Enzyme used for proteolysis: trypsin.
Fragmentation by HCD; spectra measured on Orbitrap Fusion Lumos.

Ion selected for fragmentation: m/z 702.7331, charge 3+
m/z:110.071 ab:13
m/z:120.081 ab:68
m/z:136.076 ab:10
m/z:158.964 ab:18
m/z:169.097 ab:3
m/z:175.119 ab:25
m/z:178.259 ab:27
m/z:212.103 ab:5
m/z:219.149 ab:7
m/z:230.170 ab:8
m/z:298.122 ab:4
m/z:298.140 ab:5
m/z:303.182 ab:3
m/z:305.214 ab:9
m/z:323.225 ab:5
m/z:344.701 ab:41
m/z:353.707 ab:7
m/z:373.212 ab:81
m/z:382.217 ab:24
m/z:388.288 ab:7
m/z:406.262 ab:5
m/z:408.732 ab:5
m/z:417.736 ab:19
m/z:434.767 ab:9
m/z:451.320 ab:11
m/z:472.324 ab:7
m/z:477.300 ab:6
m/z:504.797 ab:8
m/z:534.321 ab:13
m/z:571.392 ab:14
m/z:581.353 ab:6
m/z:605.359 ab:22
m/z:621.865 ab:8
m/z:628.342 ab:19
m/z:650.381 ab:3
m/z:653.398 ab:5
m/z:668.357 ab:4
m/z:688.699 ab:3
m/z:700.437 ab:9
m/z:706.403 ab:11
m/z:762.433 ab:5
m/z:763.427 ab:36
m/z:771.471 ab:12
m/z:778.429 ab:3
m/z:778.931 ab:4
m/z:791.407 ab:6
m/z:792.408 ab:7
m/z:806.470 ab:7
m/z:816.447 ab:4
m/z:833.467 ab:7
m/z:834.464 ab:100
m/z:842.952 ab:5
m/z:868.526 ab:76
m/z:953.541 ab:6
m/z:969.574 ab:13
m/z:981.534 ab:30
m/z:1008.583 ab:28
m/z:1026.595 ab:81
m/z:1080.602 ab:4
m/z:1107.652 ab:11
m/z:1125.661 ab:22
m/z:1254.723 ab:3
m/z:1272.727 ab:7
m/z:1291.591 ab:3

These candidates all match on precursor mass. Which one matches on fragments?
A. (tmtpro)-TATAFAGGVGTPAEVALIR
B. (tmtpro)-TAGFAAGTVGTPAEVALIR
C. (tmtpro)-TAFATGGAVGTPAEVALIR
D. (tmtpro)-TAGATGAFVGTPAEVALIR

The answer is D, (tmtpro)-TAGATGAFVGTPAEVALIR. Totals of matched b and y ions: 14 for A, 15 for B, 15 for C and 20 for D.

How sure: high
What each peak is:
F immonium	120.081
int(PA)	169.097
y1	175.119
int(PAE)	298.140
intact tag	305.214
b1	406.262
y8++	434.767
y4	472.324
b2	477.300
y10-H2O++	504.797
b3	534.321
y5	571.392
b4	605.359
y6	700.437
b5	706.403
b6	763.427
y7	771.471
y16-NH3++	778.429
y16-NH3++ isotope	778.931
a7	806.470
b7-H2O	816.447
b7	834.464
y8	868.526
a8	953.541
y9	969.574
b8	981.534
y10-H2O	1008.583
y10	1026.595
b9	1080.602
y11-H2O	1107.652
y11	1125.661
y12-H2O	1254.723
y12	1272.727